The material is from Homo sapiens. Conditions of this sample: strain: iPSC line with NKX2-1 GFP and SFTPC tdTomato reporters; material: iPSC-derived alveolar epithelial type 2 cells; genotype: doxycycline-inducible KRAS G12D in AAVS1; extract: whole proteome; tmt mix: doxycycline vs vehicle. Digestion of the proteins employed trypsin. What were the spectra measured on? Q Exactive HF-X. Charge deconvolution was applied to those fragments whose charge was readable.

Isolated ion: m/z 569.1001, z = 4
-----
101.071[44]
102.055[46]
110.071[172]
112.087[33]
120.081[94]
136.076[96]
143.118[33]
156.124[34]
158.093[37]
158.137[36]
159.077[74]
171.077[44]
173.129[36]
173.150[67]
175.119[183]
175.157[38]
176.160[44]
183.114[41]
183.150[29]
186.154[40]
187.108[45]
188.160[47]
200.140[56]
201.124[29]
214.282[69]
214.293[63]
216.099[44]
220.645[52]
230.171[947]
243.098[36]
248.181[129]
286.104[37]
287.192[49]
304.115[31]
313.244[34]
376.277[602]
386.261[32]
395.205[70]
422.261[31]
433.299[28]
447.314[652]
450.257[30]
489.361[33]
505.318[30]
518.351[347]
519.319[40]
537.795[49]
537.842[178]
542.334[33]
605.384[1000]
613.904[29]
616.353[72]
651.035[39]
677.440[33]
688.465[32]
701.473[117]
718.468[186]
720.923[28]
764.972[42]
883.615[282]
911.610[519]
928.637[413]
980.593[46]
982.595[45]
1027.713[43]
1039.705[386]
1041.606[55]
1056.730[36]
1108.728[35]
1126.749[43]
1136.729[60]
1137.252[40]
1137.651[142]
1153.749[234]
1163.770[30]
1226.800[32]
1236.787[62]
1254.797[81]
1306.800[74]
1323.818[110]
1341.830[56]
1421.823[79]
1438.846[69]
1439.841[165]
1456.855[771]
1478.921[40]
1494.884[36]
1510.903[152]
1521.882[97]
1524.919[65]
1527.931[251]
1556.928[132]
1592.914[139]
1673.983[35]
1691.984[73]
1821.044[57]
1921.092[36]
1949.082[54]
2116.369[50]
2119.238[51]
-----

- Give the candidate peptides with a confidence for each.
    GK[TMT6plex]GPLK[TMT6plex]NTSDVISAAK[TMT6plex] [0.99]

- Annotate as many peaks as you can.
  159.08: int SA | 173.13: int IS-CO | 183.11: int IS-H2O | 201.12: int IS | 216.10: int NT | 230.17: cleaved tag | 286.10: int TSD-H2O | 304.12: int TSD | 376.28: y1 | 447.31: y2 | 518.35: y3 | 605.38: y4 | 718.47: y5 | 1039.71: b6 | 1136.73: b7-NH3 | 1153.75: b7 | 1226.80: a8 | 1236.79: b8-H2O | 1254.80: b8 | 1323.82: b9-H2O | 1341.83: b9 | 1438.85: b10-H2O | 1439.84: b10-NH3 | 1456.86: b10